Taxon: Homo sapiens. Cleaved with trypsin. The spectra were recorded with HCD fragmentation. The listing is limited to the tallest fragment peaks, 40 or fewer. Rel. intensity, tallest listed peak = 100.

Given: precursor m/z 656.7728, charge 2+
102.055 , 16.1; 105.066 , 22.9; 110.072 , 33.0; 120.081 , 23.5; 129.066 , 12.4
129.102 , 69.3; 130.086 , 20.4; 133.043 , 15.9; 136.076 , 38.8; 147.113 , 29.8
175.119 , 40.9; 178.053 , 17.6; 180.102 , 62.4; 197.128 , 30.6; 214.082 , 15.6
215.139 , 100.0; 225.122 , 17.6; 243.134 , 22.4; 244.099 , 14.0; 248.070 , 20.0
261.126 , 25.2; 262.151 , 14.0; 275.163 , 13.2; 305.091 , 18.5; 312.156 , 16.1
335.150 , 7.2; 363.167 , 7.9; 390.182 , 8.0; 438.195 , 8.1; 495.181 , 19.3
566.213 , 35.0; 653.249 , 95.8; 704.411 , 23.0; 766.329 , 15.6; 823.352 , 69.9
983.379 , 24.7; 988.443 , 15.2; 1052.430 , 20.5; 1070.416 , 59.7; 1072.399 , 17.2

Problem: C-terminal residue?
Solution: R = arginine.

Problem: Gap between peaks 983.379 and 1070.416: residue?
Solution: Observed difference: 87.037. Matching residue: serine (S). Residue mass: 87.032.

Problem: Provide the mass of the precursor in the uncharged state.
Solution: Applying (m/z − 1.00728) × 2 yields 1311.531 Da.

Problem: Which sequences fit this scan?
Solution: EISC(cam)GLSAC(cam)C(cam)R (confidence 90%)

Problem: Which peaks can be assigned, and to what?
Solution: 102.055 = a1, 133.043 = immonium C(cam), 175.119 = y1, 215.139 = a2, 225.122 = b2-18, 243.134 = b2, 248.070 = SC(cam) internal, 305.091 = SC(cam)G internal, 312.156 = b3-18, 335.150 = y2, 495.181 = y3, 566.213 = y4, 653.249 = y5, 766.329 = y6, 823.352 = y7, 983.379 = y8, 1070.416 = y9